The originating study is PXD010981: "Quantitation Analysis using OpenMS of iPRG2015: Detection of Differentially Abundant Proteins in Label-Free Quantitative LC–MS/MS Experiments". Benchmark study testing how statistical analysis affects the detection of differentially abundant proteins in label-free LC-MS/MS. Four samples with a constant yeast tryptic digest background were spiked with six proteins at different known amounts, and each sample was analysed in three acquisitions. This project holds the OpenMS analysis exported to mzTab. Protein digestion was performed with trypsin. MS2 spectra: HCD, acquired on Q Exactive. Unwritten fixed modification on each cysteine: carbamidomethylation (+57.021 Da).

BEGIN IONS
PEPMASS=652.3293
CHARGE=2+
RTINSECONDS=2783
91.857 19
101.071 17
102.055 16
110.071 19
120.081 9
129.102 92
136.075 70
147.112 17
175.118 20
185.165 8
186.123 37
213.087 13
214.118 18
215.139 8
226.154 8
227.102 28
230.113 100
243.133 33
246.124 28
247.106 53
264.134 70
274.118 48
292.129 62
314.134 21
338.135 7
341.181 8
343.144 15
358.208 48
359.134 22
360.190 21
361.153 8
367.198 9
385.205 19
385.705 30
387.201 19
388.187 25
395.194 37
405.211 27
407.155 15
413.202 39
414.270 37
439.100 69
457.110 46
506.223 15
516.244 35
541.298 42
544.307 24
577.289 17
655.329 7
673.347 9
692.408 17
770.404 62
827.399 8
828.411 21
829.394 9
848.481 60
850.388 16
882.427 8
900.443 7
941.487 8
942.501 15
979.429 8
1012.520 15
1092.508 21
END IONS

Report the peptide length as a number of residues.
Residue count: 11.

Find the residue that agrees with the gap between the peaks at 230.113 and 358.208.
Gap: 128.095 | Match: lysine (K) | Residue mass: 128.095

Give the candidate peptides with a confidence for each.
1. QYIEPESVKPN | 99%

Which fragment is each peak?
230.11 [y2], 136.08 [imm(Y)], 264.13 [a2], 770.40 [y7], 292.13 [b2], 274.12 [b2-H2O], 358.21 [y3], 541.30 [internal PESVK], 413.20 [internal PESV], 516.24 [b4-H2O], 243.13 [internal IE], 385.71 [y7++], 227.10 [internal EP], 405.21 [b3], 388.19 [b3-NH3], 544.31 [y5], 314.13 [internal PES], 387.20 [b3-H2O], 577.29 [b10-H2O++], 101.07 [a1], 102.06 [imm(E)], 1012.52 [y9], 213.09 [y2-NH3], 673.35 [y6], 882.43 [y8-NH3], 215.14 [internal IE-CO], 341.18 [y3-NH3], 226.15 [internal KP], 655.33 [y6-H2O]

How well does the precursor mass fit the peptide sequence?
Theory gives m/z 652.3301; the error is then -1.2 ppm.

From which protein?
mRNA cap guanine-N(7) methyltransferase (ABD1, P32783), residues 426 to 436.